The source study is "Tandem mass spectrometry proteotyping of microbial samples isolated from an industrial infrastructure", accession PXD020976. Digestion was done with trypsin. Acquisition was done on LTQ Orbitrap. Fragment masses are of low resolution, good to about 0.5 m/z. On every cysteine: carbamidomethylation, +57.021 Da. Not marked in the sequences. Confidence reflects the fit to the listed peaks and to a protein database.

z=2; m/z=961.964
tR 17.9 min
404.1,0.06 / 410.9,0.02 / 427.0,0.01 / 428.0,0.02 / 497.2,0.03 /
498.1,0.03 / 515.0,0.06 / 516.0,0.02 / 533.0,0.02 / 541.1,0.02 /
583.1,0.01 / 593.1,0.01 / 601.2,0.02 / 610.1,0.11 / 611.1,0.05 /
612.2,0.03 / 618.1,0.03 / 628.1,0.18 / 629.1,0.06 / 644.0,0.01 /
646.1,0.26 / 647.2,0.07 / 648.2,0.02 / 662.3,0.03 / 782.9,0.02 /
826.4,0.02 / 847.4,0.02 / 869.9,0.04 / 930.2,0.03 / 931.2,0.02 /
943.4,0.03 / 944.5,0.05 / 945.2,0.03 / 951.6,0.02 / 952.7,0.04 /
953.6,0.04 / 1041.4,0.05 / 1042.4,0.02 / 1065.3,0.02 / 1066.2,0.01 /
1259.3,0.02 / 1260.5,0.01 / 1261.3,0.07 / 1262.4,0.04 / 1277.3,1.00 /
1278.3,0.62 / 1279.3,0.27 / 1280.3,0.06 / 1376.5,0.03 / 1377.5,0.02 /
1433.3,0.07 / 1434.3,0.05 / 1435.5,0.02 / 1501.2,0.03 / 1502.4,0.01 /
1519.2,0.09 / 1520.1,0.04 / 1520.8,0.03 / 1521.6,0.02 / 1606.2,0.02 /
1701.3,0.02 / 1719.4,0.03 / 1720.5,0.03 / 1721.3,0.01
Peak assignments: y4 (404.1), a7 (618.1), b7-H2O (628.1), b7-H2O iso1 (629.1), b7 (646.1), b7 iso1 (647.2), y17++ (869.9), parent-H2O++ (952.7), y10 (1065.3), y10 iso1 (1066.2), y12 (1277.3), y12 iso1 (1278.3), y13 (1376.5), y13 iso1 (1377.5), y14 (1433.3), y14 iso1 (1434.3), b15 (1519.2), b15 iso1 (1520.1), b17 (1719.4)
Putative peptide: ALSSMGVPDSQM[+15.9949]EAVSLGK
Est. probability: 0.99
Modified residues: oxidation on M12
Monoisotopic mass: 1921.9125 Da
Share of listed intensity explained: 64%
Bonds covered: 7 of 18
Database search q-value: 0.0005
Observed mass: 1921.913 Da